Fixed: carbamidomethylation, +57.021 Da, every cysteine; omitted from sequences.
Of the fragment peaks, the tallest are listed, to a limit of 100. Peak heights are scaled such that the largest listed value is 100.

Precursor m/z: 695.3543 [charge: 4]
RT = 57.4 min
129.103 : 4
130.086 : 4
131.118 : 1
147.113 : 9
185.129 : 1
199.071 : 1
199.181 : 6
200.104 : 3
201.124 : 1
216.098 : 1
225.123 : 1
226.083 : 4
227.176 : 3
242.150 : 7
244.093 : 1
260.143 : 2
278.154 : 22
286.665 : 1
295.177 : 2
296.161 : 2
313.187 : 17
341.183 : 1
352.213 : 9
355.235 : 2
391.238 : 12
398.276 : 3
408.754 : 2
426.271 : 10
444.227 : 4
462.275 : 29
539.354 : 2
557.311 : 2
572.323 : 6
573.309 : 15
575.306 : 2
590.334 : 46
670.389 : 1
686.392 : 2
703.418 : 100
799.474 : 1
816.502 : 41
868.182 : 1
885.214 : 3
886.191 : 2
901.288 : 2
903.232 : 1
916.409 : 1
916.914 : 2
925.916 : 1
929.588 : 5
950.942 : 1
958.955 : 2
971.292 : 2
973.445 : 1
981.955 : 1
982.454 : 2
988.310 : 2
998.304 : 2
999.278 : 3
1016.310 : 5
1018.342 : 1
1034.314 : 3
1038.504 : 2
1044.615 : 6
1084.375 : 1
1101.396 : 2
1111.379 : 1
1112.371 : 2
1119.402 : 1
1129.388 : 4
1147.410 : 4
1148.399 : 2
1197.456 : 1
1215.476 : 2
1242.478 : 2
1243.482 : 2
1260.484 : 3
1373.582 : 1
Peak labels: 129.103 (y1-H2O), 130.086 (y1-NH3), 147.113 (y1), 185.129 (AI internal), 199.181 (LI-CO internal), 200.104 (QA internal), 201.124 (SI internal), 227.176 (LI internal), 242.150 (IQ internal), 260.143 (y2-H2O), 278.154 (y2), 313.187 (IQA internal), 352.213 (y6²⁺), 355.235 (IIQ internal), 391.238 (y3), 408.754 (y7²⁺), 426.271 (IIQA internal), 444.227 (QAIM internal), 462.275 (y4), 573.309 (y5-NH3), 590.334 (y5), 686.392 (y6-NH3), 703.418 (y6), 799.474 (y7-NH3), 816.502 (y7), 916.914 (b16-NH3²⁺), 929.588 (y8), 973.445 (b17-NH3²⁺), 1038.504 (b18²⁺), 1044.615 (y9)
Peptide: ASIEMKRDGTIKEN[+0.9840]CDLIIQAIMK, 0.80; ASIEMKRDGTIKENCDLIIQAIMK isolated at M+1, 0.05
A deamidated peptide is hard to tell from a heavier isotope of the unmodified one.
Source protein: Single-pass membrane and coiled-coil domain-containing protein 3 (SMCO3, A2RU48)

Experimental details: Taxonomy: Homo sapiens. Fragmentation method: HCD.